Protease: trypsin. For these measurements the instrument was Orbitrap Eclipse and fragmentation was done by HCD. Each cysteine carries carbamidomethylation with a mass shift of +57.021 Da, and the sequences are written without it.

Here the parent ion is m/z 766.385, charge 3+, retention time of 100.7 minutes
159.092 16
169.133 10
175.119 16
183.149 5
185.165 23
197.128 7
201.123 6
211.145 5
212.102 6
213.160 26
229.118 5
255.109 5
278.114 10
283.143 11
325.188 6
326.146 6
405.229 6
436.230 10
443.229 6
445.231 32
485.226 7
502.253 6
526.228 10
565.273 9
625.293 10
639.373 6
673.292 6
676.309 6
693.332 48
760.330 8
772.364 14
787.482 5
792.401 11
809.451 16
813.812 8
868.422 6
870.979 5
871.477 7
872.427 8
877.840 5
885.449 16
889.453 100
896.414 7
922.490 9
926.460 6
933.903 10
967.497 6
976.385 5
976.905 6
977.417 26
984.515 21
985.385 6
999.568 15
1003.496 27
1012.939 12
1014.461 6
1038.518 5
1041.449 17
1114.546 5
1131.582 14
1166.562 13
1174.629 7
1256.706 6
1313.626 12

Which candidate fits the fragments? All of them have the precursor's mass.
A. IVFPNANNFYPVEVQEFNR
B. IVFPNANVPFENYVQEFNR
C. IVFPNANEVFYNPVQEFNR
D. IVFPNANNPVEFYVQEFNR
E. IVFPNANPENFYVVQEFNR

The peptide is IVFPNANEVFYNPVQEFNR (C).

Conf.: 99%
Fragment annotation: 889.453 (y7); 693.332 (y5); 445.231 (y7(2+)); 1003.496 (y8); 213.160 (b2); 185.165 (a2); 984.515 (b9); 175.119 (y1); 885.449 (b8); 1131.582 (b10); 1166.562 (y9); 1313.626 (y10); 283.143 (y4(2+)); 792.401 (y6); 526.228 (PNANE internal); 169.133 (PV-CO internal); 625.293 (PNANEV internal); 436.230 (y3); 278.114 (YN internal); 565.273 (y4); 872.427 (y7-NH3); 197.128 (PV internal); 676.309 (y5-NH3); 967.497 (b9-NH3); 868.422 (b8-NH3); 212.102 (PN internal); 325.188 (PVQ internal); 502.253 (y8(2+)); 201.123 (EV-CO internal); 229.118 (EV internal)